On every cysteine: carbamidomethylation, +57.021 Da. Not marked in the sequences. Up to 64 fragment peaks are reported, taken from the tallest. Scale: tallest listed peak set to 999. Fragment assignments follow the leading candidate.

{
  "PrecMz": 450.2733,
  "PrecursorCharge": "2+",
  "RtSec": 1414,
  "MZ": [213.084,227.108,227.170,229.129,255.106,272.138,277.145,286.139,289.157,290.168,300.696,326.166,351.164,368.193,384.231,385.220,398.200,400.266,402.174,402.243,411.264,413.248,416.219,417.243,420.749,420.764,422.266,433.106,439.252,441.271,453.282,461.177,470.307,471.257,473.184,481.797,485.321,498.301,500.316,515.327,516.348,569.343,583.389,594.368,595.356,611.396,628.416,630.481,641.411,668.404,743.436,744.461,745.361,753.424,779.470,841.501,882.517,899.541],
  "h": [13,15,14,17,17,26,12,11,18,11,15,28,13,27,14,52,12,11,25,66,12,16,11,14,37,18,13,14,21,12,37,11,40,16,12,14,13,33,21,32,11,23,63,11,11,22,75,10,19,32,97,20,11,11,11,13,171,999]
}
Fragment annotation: y3 +GGR = 289.157 | y4 +L = 402.243 | y5 +I = 515.327 | y6 +L = 628.416 | y7 +D = 743.436 | b2 +RD = 272.138 | b3 +L = 385.220 | b4 +I = 498.301 | b5 +L = 611.396 | b6 +G = 668.404 | y4-H2O = 384.231 | b2-NH3 = 255.106 | b3-NH3 = 368.193 | b5-NH3 = 594.368 | a4 = 470.307 | a5 = 583.389 | parent-H2O^2+ = 441.271 | parent = 899.541
Likeliest peptide: RDLILGGR
Confidence: 0.99
Monoisotopic mass: 898.5348 Da
Error: -3.1 ppm
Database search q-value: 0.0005
Protein's organism: Caulobacter vibrioides
Order taken from the database: G7-R8

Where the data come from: Organism: Caulobacter vibrioides NA1000. Experimental condition: strain: NA1000; material: whole cells. The peptides come from proteins digested with trypsin. These spectra were measured on timsTOF Pro.